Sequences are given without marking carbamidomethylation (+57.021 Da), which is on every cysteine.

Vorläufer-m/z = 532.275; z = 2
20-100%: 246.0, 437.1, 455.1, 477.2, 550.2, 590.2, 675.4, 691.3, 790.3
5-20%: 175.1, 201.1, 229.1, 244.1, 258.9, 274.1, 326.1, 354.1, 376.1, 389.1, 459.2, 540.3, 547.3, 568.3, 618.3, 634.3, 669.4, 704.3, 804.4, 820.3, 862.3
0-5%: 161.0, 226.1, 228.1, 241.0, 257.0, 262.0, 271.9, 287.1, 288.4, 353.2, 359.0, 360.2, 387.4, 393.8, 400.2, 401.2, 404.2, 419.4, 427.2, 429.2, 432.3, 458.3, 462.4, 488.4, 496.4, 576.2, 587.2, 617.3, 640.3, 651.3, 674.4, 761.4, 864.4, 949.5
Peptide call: CIDGAFRPK
Match confidence: high
Molecular formula: C46H74N14O13S | Explained intensity: 23% | Cleavages seen: 6 of 8 | Neutral mass: 1062.535 Da | Order taken from the database: C1-I2, P8-K9
Assignments:
244.1,y2+
400.2,y3+
547.3,y4+
618.3,y5+
675.4,y6+
790.3,y7+
274.1,b2+
389.1,b3+
820.3,b7+
226.1,y2-H2O+
246.0,a2+

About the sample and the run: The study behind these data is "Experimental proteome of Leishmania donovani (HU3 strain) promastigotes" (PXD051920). Species: Leishmania donovani. Conditions of this sample: strain: HU3; material: promastigote cells; time: mid-logarithmic growth phase; medium: RPMI with 10% fetal bovine serum and hemin. Peptides were produced with trypsin as the protease. The data come from LTQ Orbitrap Velos. Low-resolution MS/MS; allow 0.5 m/z on fragment masses.